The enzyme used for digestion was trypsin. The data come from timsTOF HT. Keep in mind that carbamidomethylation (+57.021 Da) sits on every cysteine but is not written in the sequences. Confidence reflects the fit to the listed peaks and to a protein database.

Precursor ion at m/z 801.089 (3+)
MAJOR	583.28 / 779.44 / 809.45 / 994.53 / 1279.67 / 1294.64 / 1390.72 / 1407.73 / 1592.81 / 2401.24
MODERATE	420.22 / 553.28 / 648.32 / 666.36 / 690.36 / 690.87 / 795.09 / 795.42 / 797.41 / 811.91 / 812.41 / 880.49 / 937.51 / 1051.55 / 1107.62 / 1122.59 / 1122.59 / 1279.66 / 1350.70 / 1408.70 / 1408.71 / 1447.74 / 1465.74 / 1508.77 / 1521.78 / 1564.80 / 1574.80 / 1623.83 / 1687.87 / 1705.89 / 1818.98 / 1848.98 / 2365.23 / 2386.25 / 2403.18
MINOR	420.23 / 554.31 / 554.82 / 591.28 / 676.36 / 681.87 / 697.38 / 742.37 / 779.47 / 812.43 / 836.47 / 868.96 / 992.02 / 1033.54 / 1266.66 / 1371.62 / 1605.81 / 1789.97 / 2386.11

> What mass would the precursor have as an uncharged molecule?
The neutral mass is 2400.245 Da, from (m/z − 1.00728) × 3.

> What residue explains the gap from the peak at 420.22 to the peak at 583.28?
A difference of 163.06 is observed; it matches tyrosine (Y), residue mass 163.06.

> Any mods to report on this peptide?
Modified: yes (deamidation on N13).

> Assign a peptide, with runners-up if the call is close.
TTHNVLIGGTGAN(deam)GLGGALLYSGTR
Assignment confidence: very strong, 98%

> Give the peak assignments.
420.22 y(4)
553.28 b(5)
554.31 y(11)++
583.28 y(5)
666.36 b(6)
779.44 b(7)
795.09 p-H2O+++
795.42 p-NH3+++
809.45 y(7)
811.91 y(18)++
812.41 y(18)++ isotope
836.47 b(8)
880.49 y(8)
937.51 y(9)
994.53 b(10)
1033.54 b(11)-H2O
1051.55 b(11)
1107.62 y(11)
1122.59 b(12)
1279.66 y(13)
1294.64 b(14)
1350.70 y(14)
1407.73 b(15)
1447.74 b(16)-NH3
1508.77 y(16)
1521.78 b(17)
1564.80 a(18)
1574.80 b(18)-H2O
1592.81 b(18)
1605.81 y(18)-NH3
1687.87 b(19)-H2O
1705.89 b(19)
1818.98 b(20)
1848.98 y(20)
2401.24 p

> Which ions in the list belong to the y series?
y4, y5, y7, y8, y9, y11, y13, y14, y16, y18 and y20.

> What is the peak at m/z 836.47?
m/z 836.47 is assigned as b(8), that is, the first 8 residues (TTHNVLIG), charge 1+.

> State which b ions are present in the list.
b5, b6, b7, b8, b10, b11, b12, b14, b15, b17, b18, b19 and b20.